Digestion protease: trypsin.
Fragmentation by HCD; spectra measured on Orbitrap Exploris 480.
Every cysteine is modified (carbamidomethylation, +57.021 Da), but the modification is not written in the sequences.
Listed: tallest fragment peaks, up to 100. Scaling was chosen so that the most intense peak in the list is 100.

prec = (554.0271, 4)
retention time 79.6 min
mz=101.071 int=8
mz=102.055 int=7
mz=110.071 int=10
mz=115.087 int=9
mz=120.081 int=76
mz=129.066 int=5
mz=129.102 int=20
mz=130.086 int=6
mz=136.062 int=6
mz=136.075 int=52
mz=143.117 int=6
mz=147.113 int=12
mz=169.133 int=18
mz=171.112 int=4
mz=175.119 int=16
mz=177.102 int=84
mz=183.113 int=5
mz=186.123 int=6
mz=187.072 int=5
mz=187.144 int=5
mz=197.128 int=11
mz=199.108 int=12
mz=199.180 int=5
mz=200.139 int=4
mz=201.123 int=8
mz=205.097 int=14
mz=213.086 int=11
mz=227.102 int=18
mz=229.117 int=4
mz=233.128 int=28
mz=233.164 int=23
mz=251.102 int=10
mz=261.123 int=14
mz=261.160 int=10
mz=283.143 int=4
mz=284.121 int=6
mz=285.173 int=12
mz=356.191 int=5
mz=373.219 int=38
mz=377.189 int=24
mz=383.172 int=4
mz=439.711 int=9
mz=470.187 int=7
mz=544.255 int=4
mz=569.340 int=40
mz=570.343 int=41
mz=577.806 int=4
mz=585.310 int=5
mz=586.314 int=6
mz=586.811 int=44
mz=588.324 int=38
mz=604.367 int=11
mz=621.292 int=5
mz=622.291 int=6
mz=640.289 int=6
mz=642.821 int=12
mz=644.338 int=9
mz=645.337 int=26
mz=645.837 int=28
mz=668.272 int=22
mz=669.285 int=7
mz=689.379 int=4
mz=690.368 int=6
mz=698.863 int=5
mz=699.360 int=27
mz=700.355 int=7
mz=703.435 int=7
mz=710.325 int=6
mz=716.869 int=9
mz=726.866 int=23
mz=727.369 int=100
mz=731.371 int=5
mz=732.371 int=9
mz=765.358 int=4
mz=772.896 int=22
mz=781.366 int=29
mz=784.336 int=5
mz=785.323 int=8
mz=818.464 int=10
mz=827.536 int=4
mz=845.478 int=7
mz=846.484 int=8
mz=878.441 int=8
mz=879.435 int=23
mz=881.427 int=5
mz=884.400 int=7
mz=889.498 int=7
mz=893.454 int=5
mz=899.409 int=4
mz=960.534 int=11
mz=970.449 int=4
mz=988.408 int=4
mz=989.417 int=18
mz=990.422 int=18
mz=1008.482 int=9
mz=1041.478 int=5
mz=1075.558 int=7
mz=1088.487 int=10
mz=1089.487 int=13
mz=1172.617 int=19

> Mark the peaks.
- y1 +K, 147.11
- y5, 604.37
- y6 +V, 703.44
- y7 +D, 818.46
- y8 +A, 889.50
- y9 +A, 960.53
- y10 +N(deam), 1075.56
- y11 +P, 1172.62
- y11^2, 586.81
- y13^2 +PY, 716.87
- b2 +AG, 129.07
- b7, 781.37
- b8^2 +P, 439.71
- b9 +Y, 1041.48
- y1-18, 129.10
- y1-17, 130.09
- y11-18^2, 577.81
- a2, 101.07
- imm. E, 102.06
- imm. H, 110.07
- imm. Y, 136.08

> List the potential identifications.
  AGECHLIPYPN(deam)AADVSELKK	98%

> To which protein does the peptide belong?
Dipeptide binding component of ABC transporter (dppA, Q1ML81, Rhizobium johnstonii), residues 255 to 274; number of other genes with the same peptide: 4.